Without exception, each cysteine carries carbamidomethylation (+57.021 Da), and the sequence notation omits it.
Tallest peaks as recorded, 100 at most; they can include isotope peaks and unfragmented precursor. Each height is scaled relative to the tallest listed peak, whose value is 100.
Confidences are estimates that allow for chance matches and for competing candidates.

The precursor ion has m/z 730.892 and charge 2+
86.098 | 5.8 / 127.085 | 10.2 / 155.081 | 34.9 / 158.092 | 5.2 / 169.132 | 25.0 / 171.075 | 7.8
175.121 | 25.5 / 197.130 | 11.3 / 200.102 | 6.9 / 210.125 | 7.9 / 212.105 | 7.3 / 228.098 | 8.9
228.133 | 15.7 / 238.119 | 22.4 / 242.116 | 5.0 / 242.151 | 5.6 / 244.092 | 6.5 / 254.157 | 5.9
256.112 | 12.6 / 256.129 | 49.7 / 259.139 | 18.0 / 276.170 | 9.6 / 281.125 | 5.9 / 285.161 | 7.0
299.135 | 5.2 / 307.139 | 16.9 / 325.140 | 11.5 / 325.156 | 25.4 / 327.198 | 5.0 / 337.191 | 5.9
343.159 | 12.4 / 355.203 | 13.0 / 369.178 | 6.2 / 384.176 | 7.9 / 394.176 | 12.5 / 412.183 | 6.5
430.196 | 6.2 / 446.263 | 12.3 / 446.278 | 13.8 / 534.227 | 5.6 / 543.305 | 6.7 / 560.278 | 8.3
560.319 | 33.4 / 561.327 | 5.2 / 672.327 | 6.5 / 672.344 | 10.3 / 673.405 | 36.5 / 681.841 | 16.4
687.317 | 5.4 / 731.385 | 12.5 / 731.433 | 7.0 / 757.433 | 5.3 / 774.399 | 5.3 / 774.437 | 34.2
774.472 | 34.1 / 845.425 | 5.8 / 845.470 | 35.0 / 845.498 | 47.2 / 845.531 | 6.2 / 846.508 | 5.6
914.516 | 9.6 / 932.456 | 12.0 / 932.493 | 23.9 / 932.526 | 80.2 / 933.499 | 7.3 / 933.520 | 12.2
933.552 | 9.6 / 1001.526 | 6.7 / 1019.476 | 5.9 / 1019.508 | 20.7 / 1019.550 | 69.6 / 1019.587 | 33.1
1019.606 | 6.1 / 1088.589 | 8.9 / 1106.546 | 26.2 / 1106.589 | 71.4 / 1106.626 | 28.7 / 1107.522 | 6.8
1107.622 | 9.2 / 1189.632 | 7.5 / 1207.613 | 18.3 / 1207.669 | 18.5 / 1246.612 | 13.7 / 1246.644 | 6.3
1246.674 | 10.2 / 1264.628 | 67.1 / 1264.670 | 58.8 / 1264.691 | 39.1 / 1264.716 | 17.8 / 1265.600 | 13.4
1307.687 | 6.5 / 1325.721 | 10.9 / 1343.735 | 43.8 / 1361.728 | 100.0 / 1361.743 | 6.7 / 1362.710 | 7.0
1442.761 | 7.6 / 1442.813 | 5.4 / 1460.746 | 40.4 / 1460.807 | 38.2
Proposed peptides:
  VPGTSSSATLNGLTR (prob. 0.99)
Modifications: none | Molecular formula: C60H105N19O23 | Share of listed intensity explained: 54% | Bond coverage: 13 of 14 | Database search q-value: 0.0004 | Neutral mass: 1459.769 Da | Order not shown by the fragments: G12-L13
Peak assignments: immonium L/I = 86.098; internal PG-CO = 127.085; internal PG = 155.081; y1-NH3 = 158.092; a2 = 169.132; y1 = 175.121; b2 = 197.130; internal LN = 228.133; internal PGT-H2O = 238.119; b3 = 254.157; internal PGT = 256.129; y2-NH3 = 259.139; y2 = 276.170; internal LNG = 285.161; b4-H2O = 337.191; internal PGTS = 343.159; b4 = 355.203; internal PGTSS = 430.196; y4 = 446.278; y5-NH3 = 543.305; y5 = 560.319; y5 13C = 561.327; y14-H2O²⁺ = 672.344; y6 = 673.405; b8 = 687.317; y7-NH3 = 757.433; y7 = 774.437; y8 = 845.470; y9-H2O = 914.516; y9 = 932.526; y9 13C = 933.520; y10-H2O = 1001.526; y10 = 1019.550; y11-H2O = 1088.589; y11 = 1106.589; y12-H2O = 1189.632; y12 = 1207.613; y13-H2O = 1246.644; y13 = 1264.670; y14-H2O = 1343.735; y14 = 1361.728; y14 13C = 1362.710

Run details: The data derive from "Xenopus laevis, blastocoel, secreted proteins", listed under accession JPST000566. Origin (species): Xenopus laevis. The digestion used trypsin.